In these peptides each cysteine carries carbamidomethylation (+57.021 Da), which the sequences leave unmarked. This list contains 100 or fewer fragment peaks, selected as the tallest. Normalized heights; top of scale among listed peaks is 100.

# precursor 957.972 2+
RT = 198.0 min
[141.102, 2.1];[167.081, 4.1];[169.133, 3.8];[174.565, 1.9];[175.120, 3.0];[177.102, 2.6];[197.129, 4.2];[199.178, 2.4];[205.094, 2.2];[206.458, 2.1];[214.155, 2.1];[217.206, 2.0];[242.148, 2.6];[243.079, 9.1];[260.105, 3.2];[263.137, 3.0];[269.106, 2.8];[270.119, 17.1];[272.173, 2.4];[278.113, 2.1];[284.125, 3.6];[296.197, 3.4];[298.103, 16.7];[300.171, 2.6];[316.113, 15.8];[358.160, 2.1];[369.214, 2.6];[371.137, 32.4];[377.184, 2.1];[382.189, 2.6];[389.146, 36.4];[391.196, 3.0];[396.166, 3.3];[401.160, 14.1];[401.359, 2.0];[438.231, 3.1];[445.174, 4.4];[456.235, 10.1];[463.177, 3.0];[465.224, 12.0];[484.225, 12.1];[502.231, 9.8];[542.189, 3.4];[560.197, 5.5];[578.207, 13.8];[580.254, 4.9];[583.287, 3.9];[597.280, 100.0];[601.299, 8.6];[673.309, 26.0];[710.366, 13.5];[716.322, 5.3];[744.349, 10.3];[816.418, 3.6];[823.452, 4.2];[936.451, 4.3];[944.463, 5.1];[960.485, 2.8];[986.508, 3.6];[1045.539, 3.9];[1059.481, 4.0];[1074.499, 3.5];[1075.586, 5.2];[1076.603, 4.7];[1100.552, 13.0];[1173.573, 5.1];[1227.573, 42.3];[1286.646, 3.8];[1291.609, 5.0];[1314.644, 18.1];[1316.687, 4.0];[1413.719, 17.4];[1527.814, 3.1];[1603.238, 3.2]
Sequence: EMQIVDVNYLIPVMHN
Assignment confidence: confident, 99%
Runners-up: none close
Molecular formula: C85H135N21O25S2
Protein's organism: Homo sapiens
Measured neutral mass: 1913.929 Da
Ion assignments: 597.280: y(5), 389.146: b(3), 371.137: b(3)-H2O, 1314.644: y(11), 1413.719: y(12), 270.119: y(2), 401.160: y(3), 710.366: y(6), 1100.552: y(9), 484.225: b(4)-H2O, 465.224: internal PVMH, 502.231: b(4), 243.079: b(2)-H2O, 601.299: b(5), 716.322: b(6), 580.254: y(5)-NH3, 823.452: y(7), 197.129: internal PV, 583.287: b(5)-H2O, 169.133: internal PV-CO, 986.508: y(8), 1074.499: b(9)-H2O, 260.105: internal MQ, 391.196: internal NYL, 269.106: internal MH, 242.148: internal QI, 278.113: internal NY, 214.155: internal QI-CO, 377.184: internal VNY

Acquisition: This one is from Homo sapiens. Conditions of this sample: strain: K562; treatment: none (nuclear proteome); extract: nuclear extract, FASP digest; method: label-free, SAX fractionation; fraction: SAX pH 3. Precursor fragmentation: HCD.